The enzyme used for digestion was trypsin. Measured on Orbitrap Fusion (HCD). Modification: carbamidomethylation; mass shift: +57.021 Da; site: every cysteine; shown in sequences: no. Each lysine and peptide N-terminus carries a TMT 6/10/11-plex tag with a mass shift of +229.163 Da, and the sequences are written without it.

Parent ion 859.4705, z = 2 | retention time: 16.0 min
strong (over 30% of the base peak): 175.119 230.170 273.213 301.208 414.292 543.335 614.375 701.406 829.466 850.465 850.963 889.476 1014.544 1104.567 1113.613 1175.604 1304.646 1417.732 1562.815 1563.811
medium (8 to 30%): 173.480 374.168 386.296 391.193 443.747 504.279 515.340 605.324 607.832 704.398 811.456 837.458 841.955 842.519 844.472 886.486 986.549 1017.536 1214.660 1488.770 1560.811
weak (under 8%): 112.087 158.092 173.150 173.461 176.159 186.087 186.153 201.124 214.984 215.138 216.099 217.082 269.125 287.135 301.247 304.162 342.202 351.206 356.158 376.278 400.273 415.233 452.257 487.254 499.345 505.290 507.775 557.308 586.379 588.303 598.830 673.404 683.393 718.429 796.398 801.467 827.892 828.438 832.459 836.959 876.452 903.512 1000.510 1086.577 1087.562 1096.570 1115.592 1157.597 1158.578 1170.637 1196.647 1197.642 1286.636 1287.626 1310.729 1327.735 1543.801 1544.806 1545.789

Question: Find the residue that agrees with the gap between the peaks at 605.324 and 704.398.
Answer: Delta = 99.074; match: valine (V) (residue mass 99.068).

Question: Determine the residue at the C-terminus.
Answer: It is arginine (R).

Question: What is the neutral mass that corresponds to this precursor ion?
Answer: By the relation M = (m/z − 1.00728) × 2, M is 1716.926 Da.

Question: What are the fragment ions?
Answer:
y1 +R: 175.119
y2 +E: 304.162
y3 +S: 391.193
y4 +L: 504.279
y5 +T: 605.324
y6 +V: 704.398
y7 +Q: 832.459
y8 +G: 889.476
y9 +Q: 1017.536
y10 +S: 1104.567
y11 +A: 1175.604
y11^2: 588.303
y12 +E: 1304.646
y13 +L: 1417.732
b1 +A: 301.208
b2 +L: 414.292
b3 +E: 543.335
b4 +A: 614.375
b5 +S: 701.406
b6 +Q: 829.466
b7 +G: 886.486
b8 +Q: 1014.544
b9 +V: 1113.613
b10 +T: 1214.660
b11 +L: 1327.735
y1-NH3: 158.092
y2-NH3: 287.135
y3-NH3: 374.168
y4-NH3: 487.254
y9-NH3: 1000.510
y11-H2O: 1157.597
y11-NH3: 1158.578
y12-H2O: 1286.636
y12-NH3: 1287.626
b5-H2O: 683.393
b6-H2O: 811.456
b10-H2O: 1196.647
b10-NH3: 1197.642
b11-NH3: 1310.729
a1: 273.213
a2: 386.296
a3: 515.340
a4: 586.379
a6: 801.467
a8: 986.549
parent-H2O^2: 850.465
parent-NH3^2: 850.963
internal QG: 186.087
internal VT: 201.124
internal TL: 215.138
internal SQ: 216.099
internal SE: 217.082
imm(R-NH3): 112.087
intact tag: 230.170

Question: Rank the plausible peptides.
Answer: {"ALEASQGQVTLSER": "confident, 99%"}

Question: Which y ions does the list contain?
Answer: y1, y2, y3, y4, y5, y6, y7, y8, y9, y10, y11, y12 and y13.